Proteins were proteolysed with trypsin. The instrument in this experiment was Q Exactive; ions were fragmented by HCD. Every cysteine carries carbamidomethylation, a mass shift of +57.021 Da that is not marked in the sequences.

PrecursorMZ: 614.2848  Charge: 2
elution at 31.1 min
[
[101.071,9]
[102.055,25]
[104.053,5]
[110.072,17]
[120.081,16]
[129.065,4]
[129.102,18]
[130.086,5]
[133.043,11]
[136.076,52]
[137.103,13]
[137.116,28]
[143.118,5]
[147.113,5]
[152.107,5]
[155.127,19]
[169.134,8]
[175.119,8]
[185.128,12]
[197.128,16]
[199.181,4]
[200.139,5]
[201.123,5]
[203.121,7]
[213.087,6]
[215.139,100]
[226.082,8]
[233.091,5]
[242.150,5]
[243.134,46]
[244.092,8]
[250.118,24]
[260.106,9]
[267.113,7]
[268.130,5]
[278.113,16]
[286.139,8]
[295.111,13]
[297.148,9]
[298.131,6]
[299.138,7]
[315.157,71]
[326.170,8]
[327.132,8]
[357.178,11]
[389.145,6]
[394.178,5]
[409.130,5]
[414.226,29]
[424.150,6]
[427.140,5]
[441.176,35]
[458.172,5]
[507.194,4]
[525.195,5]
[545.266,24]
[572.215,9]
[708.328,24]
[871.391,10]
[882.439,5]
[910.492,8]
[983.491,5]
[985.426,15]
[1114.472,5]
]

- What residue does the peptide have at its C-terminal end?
  K, lysine.

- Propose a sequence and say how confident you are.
  LENYYMVCK(+8)
Estimated confidence: 99%

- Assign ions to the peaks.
  immonium E: 102.055
immonium M: 104.053
immonium C(cam): 133.043
immonium Y: 136.076
y1-H2O: 137.116
y1: 155.127
a2: 215.139
EN-H2O internal: 226.082
b2: 243.134
EN internal: 244.092
NY-CO internal: 250.118
VC internal: 260.106
NY internal: 278.113
YM internal: 295.111
y2-H2O: 297.148
y2-NH3: 298.131
YY-CO internal: 299.138
y2: 315.157
YY internal: 327.132
b3: 357.178
YMV internal: 394.178
y3: 414.226
NYY internal: 441.176
YYM internal: 458.172
y4: 545.266
NYYM internal: 572.215
y5: 708.328
y6: 871.391
y7: 985.426
y8: 1114.472

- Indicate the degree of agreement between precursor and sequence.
  theoretical_mz=614.2850; error=-0.4 ppm.

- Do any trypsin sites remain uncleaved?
  No missed sites.

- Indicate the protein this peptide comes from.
  ATP-dependent RNA helicase DDX55 (DDX55, Q8NHQ9), residues 242 to 250.

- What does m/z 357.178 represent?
  Identity of m/z 357.178: b3 - the first 3 residues (LEN), charge 1+.